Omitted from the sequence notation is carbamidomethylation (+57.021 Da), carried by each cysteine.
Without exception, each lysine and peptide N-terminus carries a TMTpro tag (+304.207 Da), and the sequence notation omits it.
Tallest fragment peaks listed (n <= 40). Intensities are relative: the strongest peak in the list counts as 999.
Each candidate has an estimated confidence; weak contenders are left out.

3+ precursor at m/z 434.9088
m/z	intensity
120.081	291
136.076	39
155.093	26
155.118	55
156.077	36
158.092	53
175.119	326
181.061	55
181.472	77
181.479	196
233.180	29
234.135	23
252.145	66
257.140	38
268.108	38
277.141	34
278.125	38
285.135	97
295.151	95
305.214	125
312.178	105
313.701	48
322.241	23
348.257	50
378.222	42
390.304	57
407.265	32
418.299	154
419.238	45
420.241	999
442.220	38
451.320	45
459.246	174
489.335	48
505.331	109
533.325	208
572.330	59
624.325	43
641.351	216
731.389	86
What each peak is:
175.119  y(1)+ +R
312.178  y(2)+ +H
459.246  y(3)+ +F
572.330  y(4)+ +L
641.351  y(5)+ +S[Dehydrated]
420.241  b(1)+ +D
533.325  b(2)+ +L
731.389  b(4)+ +ES[Dehydrated]
158.092  y(1)-NH3+
295.151  y(2)-NH3+
442.220  y(3)-NH3+
624.325  y(5)-NH3+
505.331  a(2)+
257.140  int(FH-CO)
285.135  int(FH)
120.081  Imm-F
305.214  tag ion
Suggested sequence: DLES[Dehydrated]LFHR
Confidence: strong
Modifications: dehydration on S4
Formula: C53[13C]7H92N14[15N]2O16
Calculated monoisotopic mass: 1301.7053 Da
Bonds covered: 7 of 7
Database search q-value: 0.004
Order not shown by the fragments: none

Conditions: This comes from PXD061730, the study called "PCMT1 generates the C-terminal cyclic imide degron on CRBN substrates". Species in the dataset: Homo sapiens and Mus musculus. Digestion enzyme: trypsin. Fragmentation: HCD; instrument: Orbitrap Eclipse.